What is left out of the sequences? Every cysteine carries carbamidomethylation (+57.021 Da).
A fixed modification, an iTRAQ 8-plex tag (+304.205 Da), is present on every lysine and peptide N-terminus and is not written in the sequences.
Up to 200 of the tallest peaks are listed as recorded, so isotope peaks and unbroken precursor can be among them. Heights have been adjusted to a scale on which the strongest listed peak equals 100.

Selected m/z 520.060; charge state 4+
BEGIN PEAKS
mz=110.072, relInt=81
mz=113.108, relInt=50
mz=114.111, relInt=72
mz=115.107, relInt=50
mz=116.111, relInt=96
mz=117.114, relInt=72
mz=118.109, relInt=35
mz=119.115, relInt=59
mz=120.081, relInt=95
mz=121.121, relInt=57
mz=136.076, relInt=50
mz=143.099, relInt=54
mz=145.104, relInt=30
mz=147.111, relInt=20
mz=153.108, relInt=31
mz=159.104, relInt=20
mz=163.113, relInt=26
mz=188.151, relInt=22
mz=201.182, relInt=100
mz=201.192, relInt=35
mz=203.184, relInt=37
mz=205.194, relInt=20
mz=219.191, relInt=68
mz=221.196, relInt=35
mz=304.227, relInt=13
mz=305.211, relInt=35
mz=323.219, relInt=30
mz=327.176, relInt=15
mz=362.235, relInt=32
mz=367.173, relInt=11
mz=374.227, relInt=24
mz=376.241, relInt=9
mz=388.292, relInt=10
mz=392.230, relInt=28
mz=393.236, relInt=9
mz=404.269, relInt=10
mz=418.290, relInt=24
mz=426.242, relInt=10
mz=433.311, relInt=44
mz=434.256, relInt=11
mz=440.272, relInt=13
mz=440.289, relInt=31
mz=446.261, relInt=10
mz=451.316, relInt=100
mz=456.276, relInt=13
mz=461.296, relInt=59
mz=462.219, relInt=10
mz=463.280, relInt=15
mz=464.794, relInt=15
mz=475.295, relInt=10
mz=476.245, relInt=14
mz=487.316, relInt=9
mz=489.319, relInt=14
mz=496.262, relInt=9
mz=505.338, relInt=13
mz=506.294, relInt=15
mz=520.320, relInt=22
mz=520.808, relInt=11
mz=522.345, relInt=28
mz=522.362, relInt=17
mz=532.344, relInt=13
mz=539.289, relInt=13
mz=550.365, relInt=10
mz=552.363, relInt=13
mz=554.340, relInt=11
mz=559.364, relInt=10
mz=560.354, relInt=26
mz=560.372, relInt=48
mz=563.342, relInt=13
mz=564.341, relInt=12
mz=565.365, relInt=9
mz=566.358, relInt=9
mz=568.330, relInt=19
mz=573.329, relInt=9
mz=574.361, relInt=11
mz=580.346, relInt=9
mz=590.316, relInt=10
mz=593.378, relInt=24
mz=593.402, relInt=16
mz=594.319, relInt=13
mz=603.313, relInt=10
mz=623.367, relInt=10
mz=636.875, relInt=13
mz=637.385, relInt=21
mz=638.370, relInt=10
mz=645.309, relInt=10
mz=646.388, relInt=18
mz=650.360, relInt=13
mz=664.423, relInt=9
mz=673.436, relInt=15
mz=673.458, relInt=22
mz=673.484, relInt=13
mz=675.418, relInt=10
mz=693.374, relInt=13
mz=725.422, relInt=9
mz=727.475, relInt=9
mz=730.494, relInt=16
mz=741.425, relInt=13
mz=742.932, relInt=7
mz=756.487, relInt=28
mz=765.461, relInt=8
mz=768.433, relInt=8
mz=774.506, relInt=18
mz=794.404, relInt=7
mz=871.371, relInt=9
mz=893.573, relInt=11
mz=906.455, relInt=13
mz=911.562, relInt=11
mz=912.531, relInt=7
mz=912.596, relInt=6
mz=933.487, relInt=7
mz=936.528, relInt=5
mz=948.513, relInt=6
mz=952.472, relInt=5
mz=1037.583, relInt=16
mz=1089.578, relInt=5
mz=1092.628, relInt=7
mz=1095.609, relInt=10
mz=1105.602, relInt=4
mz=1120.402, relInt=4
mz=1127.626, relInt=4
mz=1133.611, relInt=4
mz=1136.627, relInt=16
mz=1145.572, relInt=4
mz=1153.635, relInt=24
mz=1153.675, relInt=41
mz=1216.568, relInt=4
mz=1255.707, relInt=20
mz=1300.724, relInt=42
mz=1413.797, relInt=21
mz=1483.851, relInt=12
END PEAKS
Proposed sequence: GVVLTHQNFIAAAK
Probability correct: 99%
Also possible: none
Mods: only the fixed ones; Calculated monoisotopic mass: 2076.2305 Da; Explained intensity: 42%; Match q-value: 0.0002; Protein match: 4-coumarate--CoA ligase (Ahy_B08g094024, A0A444Y7M1); Protein positions: 214-227; Taxon: Arachis hypogaea; Observed mass: 2076.211 Da; Residues whose order the peaks leave open: Q7-N8
Fragment assignments: 110.07 imm H, 113.11 reporter ion, 114.11 reporter ion, 115.11 reporter ion, 116.11 reporter ion, 117.11 reporter ion, 118.11 reporter ion, 119.12 reporter ion, 121.12 reporter ion, 305.21 cleaved tag, 362.24 b1, 367.17 internal THQ, 433.31 a2, 451.32 y1, 456.28 b6++, 461.30 b2, 505.34 y2-NH3, 522.36 y2, 560.37 b3, 568.33 b8-H2O++, 593.40 y3, 664.42 y4, 673.46 b4, 742.93 b11++, 756.49 b5-H2O, 774.51 b5, 893.57 b6-H2O, 911.56 b6, 1136.63 b8-NH3, 1153.68 b8, 1300.72 b9, 1413.80 b10

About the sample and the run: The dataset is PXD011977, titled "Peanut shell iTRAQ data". The sample analysed here came from Arachis hypogaea. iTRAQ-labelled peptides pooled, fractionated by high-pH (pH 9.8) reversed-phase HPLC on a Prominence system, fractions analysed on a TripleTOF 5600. The sample: run type: fraction series; material: shell; extract: high-pH reversed-phase peptide fraction; itraq channels: mixed treatment conditions. Digested with trypsin. The experiment used TripleTOF 5600 as its mass spectrometer.